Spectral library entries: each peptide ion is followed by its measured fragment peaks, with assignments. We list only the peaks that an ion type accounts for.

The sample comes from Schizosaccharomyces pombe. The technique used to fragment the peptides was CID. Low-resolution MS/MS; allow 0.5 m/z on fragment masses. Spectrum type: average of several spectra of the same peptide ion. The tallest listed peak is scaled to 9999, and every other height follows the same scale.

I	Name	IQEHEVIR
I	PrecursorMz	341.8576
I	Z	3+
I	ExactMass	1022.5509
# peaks
[175.10,433] y1
[242.20,883] b2
[288.20,560] y2
[336.20,1361] precursor-H2O+++
[382.80,4589] y6-H2O++
[387.30,503] y3
[388.30,160] y3 13C
[392.00,2715] y6++
[447.00,9999] y7-H2O++
[456.00,2282] y7++
[516.30,684] y4
[517.30,156] y4 13C
Probability: 99%

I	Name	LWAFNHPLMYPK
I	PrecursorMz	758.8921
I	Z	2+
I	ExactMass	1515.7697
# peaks
[299.90,1188] b2
[371.10,1490] b3
[407.20,1634] y3
[538.30,811] y4
[573.90,1324] y9++
[609.50,9999] y10++
[686.00,911] b11++
[702.40,3657] y11++
[769.20,1113] b6
[885.30,3974] y7
[979.40,1155] b8
[999.30,4248] y8
[1093.40,506] b9-NH3
[1110.30,4055] b9
[1111.30,2446] b9 13C
[1146.30,3618] y9
[1147.40,2593] y9 13C
[1217.50,6015] y10
[1218.70,2624] y10 13C
[1273.50,7807] b10
[1274.40,4709] b10 13C
Probability: 99%

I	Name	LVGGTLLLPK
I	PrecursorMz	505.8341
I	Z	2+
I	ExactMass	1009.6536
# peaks
[185.10,1230] a2
[213.10,1532] b2
[242.20,502] a3
[244.20,768] y2
[357.30,580] y3
[470.30,680] y4
[496.90,3813] precursor-H2O++
[583.50,392] y5
[636.40,437] b7-H2O
[654.50,490] b7
[767.50,917] b8
[780.50,870] y8-H2O
[798.50,9999] y8
[799.50,1763] y8 13C
Probability: 99%

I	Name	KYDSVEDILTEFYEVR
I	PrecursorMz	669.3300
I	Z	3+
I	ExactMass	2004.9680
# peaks
[274.20,3437] y2
[403.30,4814] y3
[472.40,2510] y7++
[475.80,3086] b8++
[528.70,1932] y8++
[532.30,3537] b9++
[548.30,2032] y4-H2O
[566.40,9999] y4
[567.50,3305] y4 13C
[583.00,3147] b10++
[647.50,8266] b11++
[711.90,2480] b12-H2O++
[713.40,9179] y5
[714.40,2866] y5 13C
[721.20,7778] b12++
[793.50,2458] b13-H2O++
[802.40,4970] b13++
[837.50,3269] b7
[838.40,1517] b7 13C
[842.50,5805] y6
[867.10,7250] b14++
[916.60,7895] b15++
[943.40,7626] y7
[944.50,2649] y7 13C
[950.40,3606] b8
[951.50,1601] b8 13C
Probability: 99%